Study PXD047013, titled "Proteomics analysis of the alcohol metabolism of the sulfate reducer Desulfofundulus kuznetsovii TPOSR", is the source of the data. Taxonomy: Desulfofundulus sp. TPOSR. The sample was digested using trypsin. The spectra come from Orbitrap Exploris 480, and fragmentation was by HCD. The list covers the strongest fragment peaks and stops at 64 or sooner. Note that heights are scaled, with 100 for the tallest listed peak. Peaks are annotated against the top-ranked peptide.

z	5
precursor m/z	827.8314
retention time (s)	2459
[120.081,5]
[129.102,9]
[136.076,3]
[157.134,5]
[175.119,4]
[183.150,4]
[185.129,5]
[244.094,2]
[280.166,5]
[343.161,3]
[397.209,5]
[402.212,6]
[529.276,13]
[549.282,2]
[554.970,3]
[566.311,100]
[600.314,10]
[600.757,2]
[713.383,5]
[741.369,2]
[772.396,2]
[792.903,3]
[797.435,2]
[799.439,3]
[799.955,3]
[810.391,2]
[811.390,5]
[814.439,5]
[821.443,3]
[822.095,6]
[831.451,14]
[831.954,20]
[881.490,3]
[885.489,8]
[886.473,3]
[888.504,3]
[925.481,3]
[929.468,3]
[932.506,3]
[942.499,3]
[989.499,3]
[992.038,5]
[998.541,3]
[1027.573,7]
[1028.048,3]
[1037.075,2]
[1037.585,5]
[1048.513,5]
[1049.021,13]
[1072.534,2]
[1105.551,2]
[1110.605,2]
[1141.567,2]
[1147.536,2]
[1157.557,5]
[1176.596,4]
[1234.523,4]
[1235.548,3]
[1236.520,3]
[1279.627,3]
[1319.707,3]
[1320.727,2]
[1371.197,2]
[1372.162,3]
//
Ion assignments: Y immonium 136.076; a2 157.134; y1 175.119; b2 185.129; y4 529.276; y5 600.314; y6 713.383; b14^2+ 741.369; y7 814.439; y8 885.489; b33^3+ 1141.567; b11 1157.557; b26^2+ 1371.197
Top hit: AIVAATTHYNDPQVLAEVSKDLGEAM[Oxidation]PGLEIATIAPEQR
Confidence in the match: probable, 90%
Other contenders: none
Elemental formula: C180H292N48O61S
Calculated monoisotopic mass: 4134.0943 Da
Precursor mass error: +6.4 ppm
Matched intensity: 19%
Backbone bonds with an ion: 10 of 38
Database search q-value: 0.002
Protein match: Pyridoxal 5'-phosphate synthase subunit PdxS (pdxS, A0A1M6LG50)
Position in protein: 250-288
Measured neutral mass: 4134.121 Da
Order not shown by the fragments: A1-I2, V3-D11, P12-V14, L15-M26, P27-I31, P36-Q38